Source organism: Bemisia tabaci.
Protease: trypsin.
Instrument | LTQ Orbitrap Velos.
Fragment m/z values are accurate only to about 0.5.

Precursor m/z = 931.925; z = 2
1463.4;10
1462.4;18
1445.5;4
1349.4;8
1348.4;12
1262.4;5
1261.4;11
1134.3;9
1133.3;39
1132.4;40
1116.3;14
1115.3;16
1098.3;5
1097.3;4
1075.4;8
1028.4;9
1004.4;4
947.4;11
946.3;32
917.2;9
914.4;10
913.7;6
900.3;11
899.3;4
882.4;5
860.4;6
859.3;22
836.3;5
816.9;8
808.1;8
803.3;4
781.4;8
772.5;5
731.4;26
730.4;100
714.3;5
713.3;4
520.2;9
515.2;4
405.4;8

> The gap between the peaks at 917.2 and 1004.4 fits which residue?
The spacing of 87.2 matches serine (S), whose residue mass is 87.0.

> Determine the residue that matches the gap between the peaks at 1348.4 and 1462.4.
Gap: 114.0 | Match: asparagine (N) | Residue mass: 114.0

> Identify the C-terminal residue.
Arginine [R].

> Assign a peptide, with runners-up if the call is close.
1. VMAVNSEGESEPLDTER	firm

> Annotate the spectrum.
| m/z | ion |
|---|---|
| 515.2 | b5+ |
| 520.2 | y4+ |
| 714.3 | b7-NH3+ |
| 730.4 | y6+ |
| 781.4 | y14++ |
| 816.9 | y15++ |
| 859.3 | y7+ |
| 860.4 | y7+ M+1 |
| 882.4 | y16++ |
| 899.3 | b9-H2O+ |
| 900.3 | b9-NH3+ |
| 917.2 | b9+ |
| 946.3 | y8+ |
| 947.4 | y8+ M+1 |
| 1004.4 | b10+ |
| 1075.4 | y9+ |
| 1115.3 | b11-H2O+ or y10-NH3+ |
| 1132.4 | y10+ |
| 1261.4 | y11+ |
| 1262.4 | y11+ M+1 |
| 1348.4 | y12+ |
| 1349.4 | y12+ M+1 |
| 1445.5 | y13-NH3+ |
| 1462.4 | y13+ |
| 1463.4 | y13+ M+1 |

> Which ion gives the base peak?
That peak, m/z 730.4, is y6+: the last 6 residues (PLDTER), charge 1+.

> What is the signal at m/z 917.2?
For m/z 917.2, the assignment is b9+: the first 9 residues (VMAVNSEGE), charge 1+.

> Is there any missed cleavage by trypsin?
Missed sites: 0.

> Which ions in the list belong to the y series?
y4, y6, y7, y8, y9, y10, y11, y12, y13, y14, y15 and y16.